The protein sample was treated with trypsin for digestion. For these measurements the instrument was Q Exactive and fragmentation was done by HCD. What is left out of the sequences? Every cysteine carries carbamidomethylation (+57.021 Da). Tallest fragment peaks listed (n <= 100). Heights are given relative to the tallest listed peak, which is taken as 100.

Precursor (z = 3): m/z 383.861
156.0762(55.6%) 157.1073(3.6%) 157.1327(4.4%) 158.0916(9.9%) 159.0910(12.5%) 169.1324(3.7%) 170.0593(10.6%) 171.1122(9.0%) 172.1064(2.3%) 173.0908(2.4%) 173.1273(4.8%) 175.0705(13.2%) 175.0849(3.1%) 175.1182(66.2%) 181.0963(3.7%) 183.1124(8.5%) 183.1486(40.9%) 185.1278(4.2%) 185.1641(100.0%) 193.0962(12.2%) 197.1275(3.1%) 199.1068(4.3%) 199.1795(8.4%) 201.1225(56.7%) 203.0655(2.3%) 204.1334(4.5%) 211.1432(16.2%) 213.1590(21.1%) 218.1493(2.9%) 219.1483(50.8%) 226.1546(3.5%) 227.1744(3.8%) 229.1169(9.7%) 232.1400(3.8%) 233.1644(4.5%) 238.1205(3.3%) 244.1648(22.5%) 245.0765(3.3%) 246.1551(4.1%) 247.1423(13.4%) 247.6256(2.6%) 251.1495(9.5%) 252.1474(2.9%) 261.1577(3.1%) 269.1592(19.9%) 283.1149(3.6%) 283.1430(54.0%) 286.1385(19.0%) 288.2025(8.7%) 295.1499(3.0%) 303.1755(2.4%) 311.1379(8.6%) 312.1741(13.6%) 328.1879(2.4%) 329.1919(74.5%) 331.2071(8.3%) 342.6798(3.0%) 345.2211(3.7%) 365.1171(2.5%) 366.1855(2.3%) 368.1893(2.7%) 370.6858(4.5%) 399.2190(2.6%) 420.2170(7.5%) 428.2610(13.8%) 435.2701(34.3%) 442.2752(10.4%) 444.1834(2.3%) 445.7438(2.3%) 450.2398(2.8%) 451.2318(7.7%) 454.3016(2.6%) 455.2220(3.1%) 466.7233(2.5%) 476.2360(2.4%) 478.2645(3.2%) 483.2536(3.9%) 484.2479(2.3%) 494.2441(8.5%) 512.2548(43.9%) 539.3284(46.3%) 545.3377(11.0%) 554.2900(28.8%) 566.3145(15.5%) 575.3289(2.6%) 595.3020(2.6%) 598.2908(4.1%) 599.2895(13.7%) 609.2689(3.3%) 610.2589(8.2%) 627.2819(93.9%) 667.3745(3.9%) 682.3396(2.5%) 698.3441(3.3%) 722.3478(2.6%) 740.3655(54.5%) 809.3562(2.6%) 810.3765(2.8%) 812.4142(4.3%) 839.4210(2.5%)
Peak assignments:
175.1182 y1 +R
312.1741 y2 +H
512.2548 y4 +EA
627.2819 y5 +D
740.3655 y6 +I
370.6858 y6++
420.2170 y7++ +V
311.1379 b2 +YF
157.1073 y1-H2O
158.0916 y1-NH3
295.1499 y2-NH3
366.1855 y3-NH3
494.2441 y4-H2O
247.6256 y4-H2O++
609.2689 y5-H2O
610.2589 y5-NH3
722.3478 y6-H2O
283.1430 a2
Likeliest peptide: YFVIDEAHR
Conf.: secure, 99%
Mods: none; Molecular formula: C53H76N14O15; Theoretical neutral mass: 1148.5615 Da; Backbone bonds with an ion: 6 of 8; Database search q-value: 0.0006; Order taken from the database: Y1-F2, E6-A7